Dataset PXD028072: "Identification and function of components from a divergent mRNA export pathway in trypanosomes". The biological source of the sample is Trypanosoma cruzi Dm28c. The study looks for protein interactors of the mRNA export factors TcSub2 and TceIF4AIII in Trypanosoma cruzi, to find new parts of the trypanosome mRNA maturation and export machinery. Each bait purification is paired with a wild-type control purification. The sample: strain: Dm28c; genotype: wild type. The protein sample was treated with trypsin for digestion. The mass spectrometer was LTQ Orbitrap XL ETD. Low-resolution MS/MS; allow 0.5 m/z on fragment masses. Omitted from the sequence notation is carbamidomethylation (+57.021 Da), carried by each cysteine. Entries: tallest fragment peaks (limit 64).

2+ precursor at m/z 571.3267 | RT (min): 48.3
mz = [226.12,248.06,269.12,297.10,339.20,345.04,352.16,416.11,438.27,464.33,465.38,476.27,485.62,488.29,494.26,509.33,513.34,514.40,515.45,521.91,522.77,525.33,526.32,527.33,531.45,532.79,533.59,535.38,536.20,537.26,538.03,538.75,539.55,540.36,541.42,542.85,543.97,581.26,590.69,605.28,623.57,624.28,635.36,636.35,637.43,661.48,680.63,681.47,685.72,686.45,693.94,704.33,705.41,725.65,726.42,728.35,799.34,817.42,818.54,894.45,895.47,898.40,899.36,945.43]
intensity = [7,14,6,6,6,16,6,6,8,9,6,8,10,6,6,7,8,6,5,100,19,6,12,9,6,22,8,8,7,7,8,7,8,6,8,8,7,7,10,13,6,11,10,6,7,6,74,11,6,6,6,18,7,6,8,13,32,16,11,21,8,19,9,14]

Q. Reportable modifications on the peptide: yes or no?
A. Nope.

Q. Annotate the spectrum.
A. 248.06 is y2, 476.27 is y4, 605.28 is y5, 704.33 is y6, 817.42 is y7, 945.43 is y8, 521.91 is y9^2, 438.27 is b4, 537.26 is b5, 894.45 is b8, 345.04 is y3-18, 464.33 is y8-18^2, 297.10 is a3, 509.33 is a5, 705.41 is y6 13C, 895.47 is b8 13C

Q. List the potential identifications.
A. VPQLVELDTK (confidence 99%)

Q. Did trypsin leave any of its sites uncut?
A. None present.